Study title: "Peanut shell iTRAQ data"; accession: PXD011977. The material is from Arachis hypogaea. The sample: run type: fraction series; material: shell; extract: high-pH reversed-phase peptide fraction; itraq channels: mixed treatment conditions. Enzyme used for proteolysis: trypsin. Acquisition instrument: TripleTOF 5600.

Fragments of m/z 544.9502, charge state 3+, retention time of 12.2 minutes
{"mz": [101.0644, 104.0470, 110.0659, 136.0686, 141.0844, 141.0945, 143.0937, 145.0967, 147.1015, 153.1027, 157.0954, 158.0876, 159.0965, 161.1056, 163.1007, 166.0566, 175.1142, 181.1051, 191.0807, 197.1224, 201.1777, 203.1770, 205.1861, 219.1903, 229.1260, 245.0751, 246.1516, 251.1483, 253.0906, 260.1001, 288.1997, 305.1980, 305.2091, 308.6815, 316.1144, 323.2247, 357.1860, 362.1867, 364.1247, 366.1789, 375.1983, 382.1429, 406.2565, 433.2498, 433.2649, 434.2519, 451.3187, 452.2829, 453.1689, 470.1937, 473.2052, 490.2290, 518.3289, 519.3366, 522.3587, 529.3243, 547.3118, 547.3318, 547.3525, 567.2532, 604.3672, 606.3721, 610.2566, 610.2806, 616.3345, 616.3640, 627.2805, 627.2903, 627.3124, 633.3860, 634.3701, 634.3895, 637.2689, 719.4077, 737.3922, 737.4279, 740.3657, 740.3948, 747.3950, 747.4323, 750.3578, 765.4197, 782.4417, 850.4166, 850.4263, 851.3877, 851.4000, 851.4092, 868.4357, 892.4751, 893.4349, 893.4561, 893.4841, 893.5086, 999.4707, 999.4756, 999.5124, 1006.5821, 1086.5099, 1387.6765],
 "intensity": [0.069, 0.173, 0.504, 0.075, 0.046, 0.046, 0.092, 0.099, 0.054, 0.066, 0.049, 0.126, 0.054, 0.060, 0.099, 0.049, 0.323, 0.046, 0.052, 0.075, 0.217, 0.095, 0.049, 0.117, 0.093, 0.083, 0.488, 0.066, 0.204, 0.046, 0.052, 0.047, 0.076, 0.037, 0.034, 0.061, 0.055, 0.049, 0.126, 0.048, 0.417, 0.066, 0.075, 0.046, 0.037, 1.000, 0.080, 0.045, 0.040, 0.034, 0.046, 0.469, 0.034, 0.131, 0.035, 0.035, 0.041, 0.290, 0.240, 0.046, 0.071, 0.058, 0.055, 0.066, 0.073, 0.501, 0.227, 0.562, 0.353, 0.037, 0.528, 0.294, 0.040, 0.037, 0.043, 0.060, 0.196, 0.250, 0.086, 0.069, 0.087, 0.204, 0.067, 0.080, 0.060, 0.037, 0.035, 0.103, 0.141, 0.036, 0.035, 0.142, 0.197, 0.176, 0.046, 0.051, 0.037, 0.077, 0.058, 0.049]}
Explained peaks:
y2-NH3	229.1260
DE internal	245.0751
y2	246.1516
IH internal	251.1483
HD internal	253.0906
DEA internal	316.1144
y3-H2O	357.1860
IHD internal	366.1789
y3	375.1983
a1	406.2565
b1	434.2519
HDEA internal	453.1689
y4-NH3	473.2052
y4	490.2290
a2	519.3366
b2-H2O	529.3243
b2	547.3318
a3	606.3721
y5-NH3	610.2566
b3-H2O	616.3640
y5	627.2805
b3	634.3701
y6	740.3657
b4-H2O	747.3950
b4	765.4197
y7-H2O	850.4166
y7-NH3	851.4000
y7	868.4357
b5	893.4841
y8	999.4707
y9	1086.5099
b9	1387.6765
Possible sequences:
- [iTRAQ8plex]-ELSMQIHDEAR: 0.99
Monoisotopic mass: 1631.8244 Da | Error: +2.7 ppm | Neutral mass: 1631.829 Da